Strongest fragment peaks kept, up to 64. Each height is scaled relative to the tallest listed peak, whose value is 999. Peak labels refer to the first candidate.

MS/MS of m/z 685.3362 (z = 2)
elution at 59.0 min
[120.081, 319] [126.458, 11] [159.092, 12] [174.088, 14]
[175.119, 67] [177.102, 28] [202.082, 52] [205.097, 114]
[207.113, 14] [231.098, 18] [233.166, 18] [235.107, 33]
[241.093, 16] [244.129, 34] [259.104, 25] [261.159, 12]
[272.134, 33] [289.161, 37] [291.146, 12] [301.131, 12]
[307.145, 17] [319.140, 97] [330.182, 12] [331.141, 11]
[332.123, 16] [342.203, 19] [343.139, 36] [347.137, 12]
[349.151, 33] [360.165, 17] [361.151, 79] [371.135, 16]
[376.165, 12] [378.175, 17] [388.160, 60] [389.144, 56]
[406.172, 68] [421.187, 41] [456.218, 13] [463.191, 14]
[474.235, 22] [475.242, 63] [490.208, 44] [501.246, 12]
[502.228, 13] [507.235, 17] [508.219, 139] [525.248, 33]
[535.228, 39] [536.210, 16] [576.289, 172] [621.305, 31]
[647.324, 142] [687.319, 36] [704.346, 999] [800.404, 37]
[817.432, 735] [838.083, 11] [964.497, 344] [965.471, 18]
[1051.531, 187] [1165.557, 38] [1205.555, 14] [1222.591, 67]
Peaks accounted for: y6+ (704.346), y7+ (817.432), y8+ (964.497), imm F (120.081), y9+ (1051.531), y4+ (576.289), y5+ (647.324), b2+ (205.097), b3+ (319.140), b4+ (406.172), y1+ (175.119), y11+ (1222.591), y3+ (475.242), b4-H2O+ (388.160), b4-NH3+ (389.144), internal NS (202.082), b5-H2O+ (535.228), y2+ (289.161), y7-NH3+ (800.404), y6-NH3+ (687.319), internal SF (235.107), internal NSF (349.151), y2-NH3+ (272.134), a2+ (177.102), internal GNS (259.104), y8-NH3++ (474.235), internal FL-CO (233.166), a4+ (378.175), internal GNS-H2O (241.093), b5-NH3+ (536.210), internal NS-CO (174.088), internal SF-CO (207.113), internal FL (261.159), b3-H2O+ (301.131), imm W (159.092), a3+ (291.146), internal NSF-H2O (331.141)
Call: FGNSFLGATWNR 99%
PTMs: none; Monoisotopic mass: 1368.6575 Da; Explained intensity: 85%; Protein match: Glucose-6-phosphate 1-dehydrogenase (SMACR_04606, A0A8S8ZYY3); Protein positions: 202-213; Observed mass: 1368.658 Da; Order not shown by the fragments: none

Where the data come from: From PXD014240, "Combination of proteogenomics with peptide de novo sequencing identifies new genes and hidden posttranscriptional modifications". The sample was prepared from Sordaria macrospora. Experimental condition: strain: R19027 (wild type); genotype: wild type; genome: PRJNA391581; material: mycelium; time: 7 days; medium: BMM liquid medium; method: trypsin digestion, pH 8. Protein digestion was performed with trypsin.